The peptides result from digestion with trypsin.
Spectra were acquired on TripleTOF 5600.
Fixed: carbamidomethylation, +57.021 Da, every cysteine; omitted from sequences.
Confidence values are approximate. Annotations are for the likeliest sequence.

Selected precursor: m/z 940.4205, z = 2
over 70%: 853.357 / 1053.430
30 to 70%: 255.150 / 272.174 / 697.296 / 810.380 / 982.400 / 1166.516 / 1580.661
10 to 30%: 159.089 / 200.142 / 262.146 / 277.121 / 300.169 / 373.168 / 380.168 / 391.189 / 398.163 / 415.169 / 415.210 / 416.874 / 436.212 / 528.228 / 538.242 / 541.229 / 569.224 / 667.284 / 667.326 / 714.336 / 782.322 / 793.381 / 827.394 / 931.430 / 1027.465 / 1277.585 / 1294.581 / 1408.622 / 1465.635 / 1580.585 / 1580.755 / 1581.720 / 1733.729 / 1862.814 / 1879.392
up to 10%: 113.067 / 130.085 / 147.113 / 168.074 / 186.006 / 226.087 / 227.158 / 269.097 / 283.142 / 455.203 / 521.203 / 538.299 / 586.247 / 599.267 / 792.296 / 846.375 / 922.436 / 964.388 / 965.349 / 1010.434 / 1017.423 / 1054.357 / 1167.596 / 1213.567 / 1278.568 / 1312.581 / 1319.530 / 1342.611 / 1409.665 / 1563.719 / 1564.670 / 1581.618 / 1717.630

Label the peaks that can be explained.
147.113,y1
391.189,y3
538.242,y4
667.284,y5
782.322,y6
853.357,y7
982.400,y8
1053.430,y9
1166.516,y10
1294.581,y11
1408.622,y12
1465.635,y13
1580.661,y14
300.169,b2
827.394,b7
1027.465,b9
1213.567,b11
1342.611,b12
1733.729,b15
130.085,y1-NH3
373.168,y3-H2O
964.388,y8-H2O
569.224,b5-NH3
697.296,b6-NH3
810.380,b7-NH3
159.089,a1
272.174,a2
931.430,prec-H2O++
277.121,internal EF

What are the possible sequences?
WLDGNQLAEADEFEDK [99%]